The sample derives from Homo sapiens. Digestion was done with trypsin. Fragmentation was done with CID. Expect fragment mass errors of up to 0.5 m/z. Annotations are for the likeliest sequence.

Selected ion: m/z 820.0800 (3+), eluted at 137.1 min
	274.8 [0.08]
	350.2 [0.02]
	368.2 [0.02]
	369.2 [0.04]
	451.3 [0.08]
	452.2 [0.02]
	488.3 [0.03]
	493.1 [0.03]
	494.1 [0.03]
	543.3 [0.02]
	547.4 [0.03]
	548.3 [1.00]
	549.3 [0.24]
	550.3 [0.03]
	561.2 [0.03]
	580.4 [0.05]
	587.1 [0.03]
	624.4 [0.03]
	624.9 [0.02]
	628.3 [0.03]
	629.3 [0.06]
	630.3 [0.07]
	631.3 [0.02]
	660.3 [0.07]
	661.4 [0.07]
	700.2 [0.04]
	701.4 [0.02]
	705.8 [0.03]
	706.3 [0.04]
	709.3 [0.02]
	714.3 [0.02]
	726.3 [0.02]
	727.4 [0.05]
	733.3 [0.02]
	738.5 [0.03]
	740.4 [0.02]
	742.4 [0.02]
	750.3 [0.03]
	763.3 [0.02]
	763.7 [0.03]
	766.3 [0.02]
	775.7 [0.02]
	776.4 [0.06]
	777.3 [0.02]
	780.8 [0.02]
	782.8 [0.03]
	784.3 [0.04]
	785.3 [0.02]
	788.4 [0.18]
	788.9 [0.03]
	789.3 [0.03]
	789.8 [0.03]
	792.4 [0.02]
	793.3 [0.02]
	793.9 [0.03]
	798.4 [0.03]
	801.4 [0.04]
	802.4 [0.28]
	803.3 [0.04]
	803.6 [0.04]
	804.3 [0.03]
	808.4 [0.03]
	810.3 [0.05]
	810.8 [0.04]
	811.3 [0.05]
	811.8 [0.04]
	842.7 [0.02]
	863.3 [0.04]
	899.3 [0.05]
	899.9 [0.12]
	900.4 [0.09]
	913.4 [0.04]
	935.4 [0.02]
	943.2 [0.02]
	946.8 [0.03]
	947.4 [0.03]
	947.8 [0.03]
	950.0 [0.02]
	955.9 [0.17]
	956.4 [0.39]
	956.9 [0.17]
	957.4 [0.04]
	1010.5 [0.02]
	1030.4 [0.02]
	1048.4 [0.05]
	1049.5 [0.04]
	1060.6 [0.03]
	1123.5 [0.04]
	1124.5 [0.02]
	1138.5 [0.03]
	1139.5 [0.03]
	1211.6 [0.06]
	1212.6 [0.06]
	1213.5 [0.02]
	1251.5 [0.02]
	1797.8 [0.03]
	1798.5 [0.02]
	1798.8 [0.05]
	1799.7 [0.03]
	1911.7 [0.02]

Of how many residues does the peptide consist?
It contains 20 residues.

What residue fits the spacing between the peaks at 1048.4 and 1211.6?
gap=163.2; residue=tyrosine (Y); residue mass=163.1

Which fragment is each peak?
451.3,y1 +K(tmtpro)
548.3,y2 +P
661.4,y3 +I
776.4,y4 +D
624.4,y9^2+
705.8,y10^2+ +Y
1798.8,y13 +QFL
900.4,y13^2+
561.2,b6
660.3,b7 +V
788.4,b8 +Q
935.4,b9 +F
1048.4,b10 +L
1211.6,b11 +Y
1797.8,b17
899.3,b17^2+
956.4,b18^2+ +I
1030.4,b10-H2O
1251.5,b12-NH3
452.2,y1 iso1
549.3,y2 iso1
777.3,y4 iso1
1049.5,b10 iso1
1799.7,y13 iso1

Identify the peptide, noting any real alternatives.
DSDGSVVQFLYGEDGLDIPK(tmtpro) - near certain, 99%

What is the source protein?
DNA-directed RNA polymerase I subunit RPA1 (POLR1A, O95602), residues 1009 to 1028.

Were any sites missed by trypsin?
There are none.

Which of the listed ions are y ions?
y1, y2, y3, y4, y9, y10 and y13.